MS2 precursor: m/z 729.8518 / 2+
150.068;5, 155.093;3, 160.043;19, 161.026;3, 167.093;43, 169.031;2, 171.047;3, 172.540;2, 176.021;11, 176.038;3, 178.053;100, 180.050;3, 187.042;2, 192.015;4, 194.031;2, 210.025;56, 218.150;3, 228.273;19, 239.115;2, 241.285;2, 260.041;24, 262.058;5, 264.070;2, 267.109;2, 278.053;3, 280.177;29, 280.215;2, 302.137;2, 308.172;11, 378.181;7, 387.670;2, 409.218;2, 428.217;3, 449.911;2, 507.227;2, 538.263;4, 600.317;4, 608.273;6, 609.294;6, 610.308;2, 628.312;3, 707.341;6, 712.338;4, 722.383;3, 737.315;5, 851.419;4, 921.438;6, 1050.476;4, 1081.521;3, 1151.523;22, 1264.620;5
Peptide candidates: {"(+57.02)-HITEALETEC(+57.02)AK": "low", "H(+57.02)ITEALETEC(+57.02)AK": "low"}
Precursor neutral mass: 1457.689 Da
Matched peaks under the best match:
150.068;5 [?], 155.093;3 [?], 160.043;19 [?], 161.026;3 [?], 167.093;43 [a1], 169.031;2 [?], 171.047;3 [?], 172.540;2 [?], 176.021;11 [?], 176.038;3 [?], 178.053;100 [?], 180.050;3 [?], 187.042;2 [?], 192.015;4 [?], 194.031;2 [?], 210.025;56 [?], 218.150;3 [y2], 228.273;19 [?], 239.115;2 [?], 241.285;2 [?], 260.041;24 [?], 262.058;5 [?], 264.070;2 [?], 267.109;2 [?], 278.053;3 [?], 280.177;29 [a2], 280.215;2 [?], 302.137;2 [internal TEA], 308.172;11 [b2], 378.181;7 [y3], 387.670;2 [?], 409.218;2 [b3], 428.217;3 [?], 449.911;2 [?], 507.227;2 [y4], 538.263;4 [b4], 600.317;4 [?], 608.273;6 [y5], 609.294;6 [b5], 610.308;2 [?], 628.312;3 [?], 707.341;6 [?], 712.338;4 [?], 722.383;3 [b6], 737.315;5 [y6], 851.419;4 [b7], 921.438;6 [y8], 1050.476;4 [y9], 1081.521;3 [b9], 1151.523;22 [y10], 1264.620;5 [y11]

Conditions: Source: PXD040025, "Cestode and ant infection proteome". The sample originates from Temnothorax nylanderi. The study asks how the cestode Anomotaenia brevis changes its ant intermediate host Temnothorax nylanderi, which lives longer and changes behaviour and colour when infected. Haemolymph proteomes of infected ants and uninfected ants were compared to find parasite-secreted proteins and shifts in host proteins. The sample was digested using trypsin. Fragmentation was carried out by HCD, with Q Exactive HF as the instrument.